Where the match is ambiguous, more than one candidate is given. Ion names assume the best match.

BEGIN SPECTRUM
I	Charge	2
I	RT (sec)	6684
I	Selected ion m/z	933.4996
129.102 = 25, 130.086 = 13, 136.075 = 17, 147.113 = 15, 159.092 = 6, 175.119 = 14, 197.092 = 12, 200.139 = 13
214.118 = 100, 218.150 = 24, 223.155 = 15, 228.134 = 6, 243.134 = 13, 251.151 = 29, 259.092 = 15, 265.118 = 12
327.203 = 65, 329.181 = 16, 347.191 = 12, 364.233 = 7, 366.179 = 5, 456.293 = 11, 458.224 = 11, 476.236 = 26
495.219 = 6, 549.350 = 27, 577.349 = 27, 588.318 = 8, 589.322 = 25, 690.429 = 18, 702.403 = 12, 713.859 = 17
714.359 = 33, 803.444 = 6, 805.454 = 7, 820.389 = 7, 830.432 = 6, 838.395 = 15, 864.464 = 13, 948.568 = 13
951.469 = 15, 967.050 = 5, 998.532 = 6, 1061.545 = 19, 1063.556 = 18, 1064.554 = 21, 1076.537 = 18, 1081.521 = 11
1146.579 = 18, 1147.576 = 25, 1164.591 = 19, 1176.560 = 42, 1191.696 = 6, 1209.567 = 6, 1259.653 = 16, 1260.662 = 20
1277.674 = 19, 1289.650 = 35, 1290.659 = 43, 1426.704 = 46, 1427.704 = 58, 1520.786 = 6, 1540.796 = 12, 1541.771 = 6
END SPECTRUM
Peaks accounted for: 129.102: y1-H2O+, 130.086: y1-NH3+, 147.113: y1+, 197.092: b2-NH3+, 200.139: y2-H2O+, 214.118: b2+, 218.150: y2+, 223.155: internal LH-CO, 228.134: internal NI, 243.134: internal LE, 251.151: internal LH, 259.092: internal EE, 327.203: b3+, 329.181: y3-H2O+, 347.191: y3+, 364.233: internal ILH, 366.179: internal HLD, 458.224: y4-H2O+, 476.236: y4+, 495.219: internal HLDE, 549.350: a5+, 577.349: b5+, 589.322: y5+, 690.429: b6+, 702.403: y6+, 713.859: y12++, 803.444: y7+, 805.454: b7+, 1061.545: y9+, 1063.556: b9+, 1064.554: b9+ 13C, 1146.579: b10-H2O+, 1147.576: b10-NH3+, 1164.591: b10+, 1176.560: y10+, 1259.653: b11-H2O+, 1260.662: b11-NH3+, 1277.674: b11+, 1289.650: y11+, 1290.659: y11+ 13C, 1426.704: y12+, 1427.704: y12+ 13C
Hits:
- VNILHLDEETLLEEAK: 99%
PTMs: none
Share of listed intensity explained: 80%
Species: Mytilus edulis
Order taken from the database: V1-N2

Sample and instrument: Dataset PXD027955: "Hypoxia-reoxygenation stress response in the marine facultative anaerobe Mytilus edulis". Species sampled: Mytilus edulis. Experimental condition: material: digestive gland mitochondria; extract: phosphoprotein enrichment; treatment: hypoxia-reoxygenation (10 min anoxia, 15 min reoxygenation). Protease: trypsin. Run on Q Exactive.